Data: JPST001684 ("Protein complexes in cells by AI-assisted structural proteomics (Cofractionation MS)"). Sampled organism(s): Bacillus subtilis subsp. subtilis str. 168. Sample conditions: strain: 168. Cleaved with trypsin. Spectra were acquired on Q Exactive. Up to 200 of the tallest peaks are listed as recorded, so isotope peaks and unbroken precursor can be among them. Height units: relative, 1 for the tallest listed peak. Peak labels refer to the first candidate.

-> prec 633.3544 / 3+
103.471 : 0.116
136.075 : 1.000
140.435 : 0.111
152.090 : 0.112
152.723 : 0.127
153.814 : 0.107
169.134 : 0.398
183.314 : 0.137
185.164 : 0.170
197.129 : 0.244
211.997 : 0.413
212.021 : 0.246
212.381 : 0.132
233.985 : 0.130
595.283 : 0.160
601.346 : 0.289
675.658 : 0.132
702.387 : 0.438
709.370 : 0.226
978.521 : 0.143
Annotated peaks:
| m/z | ion |
|---|---|
| 136.075 | Y immonium |
| 169.134 | int(VP-CO) |
| 185.164 | a2 |
| 197.129 | int(VP) |
| 601.346 | y6 |
| 702.387 | y7 |
| 709.370 | y14-NH3 2+ |
| 978.521 | y9 |
Best match: LVPPGASGQLYITGQGLAR, very low; else IVPPGASGQLYITGQGLAR, very low